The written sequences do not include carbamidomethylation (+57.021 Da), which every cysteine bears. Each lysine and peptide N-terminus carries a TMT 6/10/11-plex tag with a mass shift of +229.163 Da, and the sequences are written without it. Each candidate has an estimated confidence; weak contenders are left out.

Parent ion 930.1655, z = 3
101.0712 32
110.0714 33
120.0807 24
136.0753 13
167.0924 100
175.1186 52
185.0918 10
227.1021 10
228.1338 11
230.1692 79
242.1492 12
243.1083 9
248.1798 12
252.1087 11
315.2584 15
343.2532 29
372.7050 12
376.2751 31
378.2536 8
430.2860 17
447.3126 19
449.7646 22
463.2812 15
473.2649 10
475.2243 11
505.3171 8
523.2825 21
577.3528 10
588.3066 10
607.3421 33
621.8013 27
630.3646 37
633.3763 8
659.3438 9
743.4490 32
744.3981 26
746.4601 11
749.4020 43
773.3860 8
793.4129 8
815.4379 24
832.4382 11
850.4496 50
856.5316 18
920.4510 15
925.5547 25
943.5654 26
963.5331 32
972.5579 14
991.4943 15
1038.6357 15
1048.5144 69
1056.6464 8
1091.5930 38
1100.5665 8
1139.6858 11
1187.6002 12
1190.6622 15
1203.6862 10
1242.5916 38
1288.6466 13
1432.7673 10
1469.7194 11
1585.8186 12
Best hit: LATDLLSLM[Oxidation]PSLTSGEVAHCAK (confidence 0.90)
PTMs: oxidation on M9
Elemental formula: C115[13C]8H208N28[15N]2O38S2
Calculated monoisotopic mass: 2787.4916 Da
Precursor mass error: -6.1 ppm
Residues the ladder does not order: A2-D4, P10-L12, G15-V17
Peak assignments:
110.0714 imm(H)
230.1692 cleaved tag
315.2584 a1
343.2532 b1
372.7050 y4++
376.2751 y1
430.2860 y2-NH3
447.3126 y2
607.3421 y3
630.3646 b4
743.4490 b5
744.3981 y4
793.4129 y13++
815.4379 y5
856.5316 b6
925.5547 b7-H2O
943.5654 b7
1038.6357 b8-H2O
1056.6464 b8
1091.5930 b19++
1100.5665 y8
1139.6858 b9-CH4SO
1187.6002 y9
1203.6862 b9
1288.6466 y10
1585.8186 y13

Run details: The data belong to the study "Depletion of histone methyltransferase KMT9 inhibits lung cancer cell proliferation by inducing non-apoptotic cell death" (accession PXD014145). Sampled organism(s): Homo sapiens. Experimental condition: strain: A549; material: cells; time: 3 days after transfection; medium: DMEM with 10% fetal calf serum; mixed conditions: siControl and siKMT9alpha knock-down, 4 replicates each. The protease used was trypsin. Precursors were fragmented using HCD; instrument: Q Exactive.